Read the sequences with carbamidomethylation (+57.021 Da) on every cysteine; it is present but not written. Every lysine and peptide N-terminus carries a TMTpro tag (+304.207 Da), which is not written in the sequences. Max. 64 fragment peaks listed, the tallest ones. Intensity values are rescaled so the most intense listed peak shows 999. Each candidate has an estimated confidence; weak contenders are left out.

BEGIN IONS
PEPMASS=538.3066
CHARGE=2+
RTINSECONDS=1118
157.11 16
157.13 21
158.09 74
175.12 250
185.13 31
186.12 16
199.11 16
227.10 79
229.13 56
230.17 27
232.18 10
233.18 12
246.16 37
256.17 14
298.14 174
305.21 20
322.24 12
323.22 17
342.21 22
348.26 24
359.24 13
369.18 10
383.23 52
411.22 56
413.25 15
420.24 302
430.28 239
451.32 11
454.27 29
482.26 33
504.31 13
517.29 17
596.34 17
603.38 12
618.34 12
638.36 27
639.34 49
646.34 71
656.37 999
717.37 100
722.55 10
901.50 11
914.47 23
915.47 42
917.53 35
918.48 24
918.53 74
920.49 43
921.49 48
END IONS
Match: DPEALAR
Confidence in the match: uncertain, 60%
Could also be: DPEAIAR - outside chance, 35%
Neutral mass: 1074.599 Da
Labelled peaks for the leading candidate:
656.37: y6
420.24: b1
175.12: y1
430.28: y4
298.14: int PEA
717.37: b4
227.10: int PE
158.09: y1-NH3
646.34: b3
229.13: y2-NH3
411.22: int PEAL
639.34: y6-NH3
246.16: y2
482.26: int PEALA
185.13: int AL
638.36: y6-H2O
342.21: y3-NH3
157.13: int AL-CO
305.21: whole tag
517.29: b2
157.11: y1-H2O
199.11: int PE-CO
413.25: y4-NH3
256.17: int ALA
359.24: y3
618.34: a3

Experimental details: Source species: Rattus norvegicus. Brain proteomes of two parental rat strains and 29 HXB/BXH recombinant inbred strains were profiled by TMT-based proteomics to map genetic regulation of protein expression. Runs are fractions of pooled TMT-labelled samples, so individual strains are mixed within each run. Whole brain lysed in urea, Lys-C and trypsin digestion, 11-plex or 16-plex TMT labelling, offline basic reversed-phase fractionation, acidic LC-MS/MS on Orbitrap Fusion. Recorded for this sample: material: whole brain. Proteins were proteolysed with trypsin. Fragmentation by HCD; spectra measured on Orbitrap Fusion.